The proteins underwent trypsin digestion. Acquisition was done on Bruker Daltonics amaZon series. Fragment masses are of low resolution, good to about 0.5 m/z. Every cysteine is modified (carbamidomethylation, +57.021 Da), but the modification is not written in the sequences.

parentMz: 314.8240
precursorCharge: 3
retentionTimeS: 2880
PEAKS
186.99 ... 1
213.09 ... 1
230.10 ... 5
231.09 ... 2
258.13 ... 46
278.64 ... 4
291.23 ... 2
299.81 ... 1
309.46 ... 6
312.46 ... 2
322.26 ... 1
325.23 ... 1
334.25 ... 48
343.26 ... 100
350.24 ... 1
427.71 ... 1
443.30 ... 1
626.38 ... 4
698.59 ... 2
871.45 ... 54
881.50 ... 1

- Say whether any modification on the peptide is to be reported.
  No modification to report.

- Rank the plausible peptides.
  - AWEIMHR (prob. 99%)

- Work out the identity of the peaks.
  343.26: y5(2+); 871.45: y6; 334.25: y5-H2O(2+); 258.13: b2; 230.10: a2; 278.64: y4(2+)

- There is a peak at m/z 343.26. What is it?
  m/z 343.26: y5(2+), the last 5 residues (EIMHR), charge 2+.

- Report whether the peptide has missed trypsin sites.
  No missed cleavages.